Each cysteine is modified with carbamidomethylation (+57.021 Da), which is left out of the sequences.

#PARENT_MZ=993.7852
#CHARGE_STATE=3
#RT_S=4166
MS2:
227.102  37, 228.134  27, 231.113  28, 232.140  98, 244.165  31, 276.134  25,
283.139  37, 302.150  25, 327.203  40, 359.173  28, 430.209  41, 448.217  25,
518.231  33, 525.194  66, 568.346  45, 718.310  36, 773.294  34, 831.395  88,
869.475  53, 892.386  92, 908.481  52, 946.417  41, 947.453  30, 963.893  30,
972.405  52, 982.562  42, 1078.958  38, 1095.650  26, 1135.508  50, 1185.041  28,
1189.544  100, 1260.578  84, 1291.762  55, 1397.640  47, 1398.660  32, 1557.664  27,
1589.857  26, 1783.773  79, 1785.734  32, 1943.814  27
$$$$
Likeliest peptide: GAFTAYVINVCPECHAGSVDLAENGDGR
Confidence: 0.99
Modifications: only the fixed ones | Calculated mass: 2978.3287 Da | Cleavages seen: 16 of 27 | Protein: Uncharacterized protein (DPMN_131114, A0A9D4H414) | Organism: Dreissena polymorpha | Residues the ladder does not order: G1-F3, T4-A5, N9-V10, P12-E13, G17-V19, A22-E23, N24-D26, G27-R28
Annotation:
  227.102 int. PE
  228.134 int. IN
  232.140 y2
  276.134 b3
  327.203 int. VIN
  359.173 b4-H2O
  430.209 b5-H2O
  448.217 b5
  518.231 y5
  718.310 y7
  831.395 y8
  892.386 y17++
  946.417 y9
  963.893 y18-NH3++
  972.405 y18++
  1078.958 y20++
  1135.508 y21++
  1185.041 y22++
  1189.544 y12
  1260.578 y13
  1397.640 y14
  1557.664 y15
  1783.773 y17
  1943.814 y18

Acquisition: The sample material stems from Dreissena polymorpha. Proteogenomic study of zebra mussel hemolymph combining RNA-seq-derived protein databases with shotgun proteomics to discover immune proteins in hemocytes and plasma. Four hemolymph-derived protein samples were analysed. Digestion of the proteins employed trypsin. Analysis was carried out on Q Exactive.